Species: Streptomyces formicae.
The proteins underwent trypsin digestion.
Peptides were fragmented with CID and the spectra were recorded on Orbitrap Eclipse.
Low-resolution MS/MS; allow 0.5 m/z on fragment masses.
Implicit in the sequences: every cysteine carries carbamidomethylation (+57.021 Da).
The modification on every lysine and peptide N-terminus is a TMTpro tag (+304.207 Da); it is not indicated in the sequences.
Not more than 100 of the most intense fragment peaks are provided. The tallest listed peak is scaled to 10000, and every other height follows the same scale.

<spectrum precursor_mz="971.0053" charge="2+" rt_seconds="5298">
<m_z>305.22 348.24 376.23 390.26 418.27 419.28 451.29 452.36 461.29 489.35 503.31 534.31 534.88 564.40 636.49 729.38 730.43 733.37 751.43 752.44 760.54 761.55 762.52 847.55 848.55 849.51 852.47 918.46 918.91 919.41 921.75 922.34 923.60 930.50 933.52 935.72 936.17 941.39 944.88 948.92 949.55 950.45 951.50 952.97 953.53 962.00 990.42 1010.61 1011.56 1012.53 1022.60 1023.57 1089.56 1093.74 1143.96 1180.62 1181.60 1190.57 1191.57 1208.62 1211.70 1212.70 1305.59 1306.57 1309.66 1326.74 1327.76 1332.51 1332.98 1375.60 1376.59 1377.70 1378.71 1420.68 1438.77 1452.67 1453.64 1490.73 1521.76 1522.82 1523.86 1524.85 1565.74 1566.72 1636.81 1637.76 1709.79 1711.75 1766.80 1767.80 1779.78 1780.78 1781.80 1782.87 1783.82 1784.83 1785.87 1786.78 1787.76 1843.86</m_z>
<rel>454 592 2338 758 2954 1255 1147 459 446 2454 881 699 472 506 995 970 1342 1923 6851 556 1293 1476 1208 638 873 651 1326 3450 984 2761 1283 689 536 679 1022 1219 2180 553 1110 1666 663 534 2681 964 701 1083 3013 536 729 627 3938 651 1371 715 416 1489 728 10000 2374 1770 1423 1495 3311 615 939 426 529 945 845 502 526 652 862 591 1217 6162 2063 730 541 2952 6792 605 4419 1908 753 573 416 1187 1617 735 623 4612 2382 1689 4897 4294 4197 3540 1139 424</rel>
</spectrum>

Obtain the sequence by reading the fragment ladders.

The neutral mass is 1939.996 Da for the 2+ precursor at m/z 971.0053.

y series read C-terminus first; origin at water plus a proton (19.018):
y(n) 503.31: +484.29 = a gap, left open
y(n) 919.41: +416.10 = a gap, left open
y(n) 990.42: +71.01 = A
y(n) 1089.56: +99.14 = V
y(n) 1190.57: +101.01 = T
y(n) 1305.59: +115.02 = D
y(n) 1452.67: +147.08 = F
y(n) 1565.74: +113.07 = L/I
From the last y ion up to MH+: 375.26 = A with the terminal +304.21

b series (read from the N-terminus; start 1.007, a proton):
b1 376.23: +375.22 = A with the terminal +304.21
b2 489.35: +113.12 = L/I
b3 636.49: +147.14 = F
b4 751.43: +114.94 = D
b5 852.47: +101.04 = T
b6 951.50: +99.03 = V
b7 1022.60: +71.10 = A
b8 1208.62: +186.02 = W
b9 1309.66: +101.04 = T
b10 1438.77: +129.11 = E
b(n) 1766.80: +328.03 = a gap, left open
Gap from the last b ion to MH+ - H2O: 156.19 = R

Result: ALFDTVAWTE{328.03}R, incomplete where a mass is shown. L = Leu or Ile.

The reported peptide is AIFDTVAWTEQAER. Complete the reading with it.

QAE accounts for the 328.03 gap (calc. 328.138).
Total: 1939.996 Da calculated, 1939.996 Da from the precursor.

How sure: 99%
Assignments:
mz,ion
503.31,y4
919.41,y7
990.42,y8
1089.56,y9
1190.57,y10
1305.59,y11
1452.67,y12
1565.74,y13
376.23,b1
489.35,b2
636.49,b3
751.43,b4
852.47,b5
951.50,b6
1022.60,b7
1208.62,b8
1309.66,b9
1438.77,b10
1766.80,b13
451.29,y7-H2O(2+)
933.52,b6-H2O
1420.68,b10-H2O
348.24,a1
461.29,a2
923.60,a6
1180.62,a8
733.37,y6 or b4-H2O
962.00,p-H2O(2+)
752.44,b4 13C
1023.57,b7 13C
1191.57,y10 13C
1306.57,y11 13C
1453.64,y12 13C
1767.80,b13 13C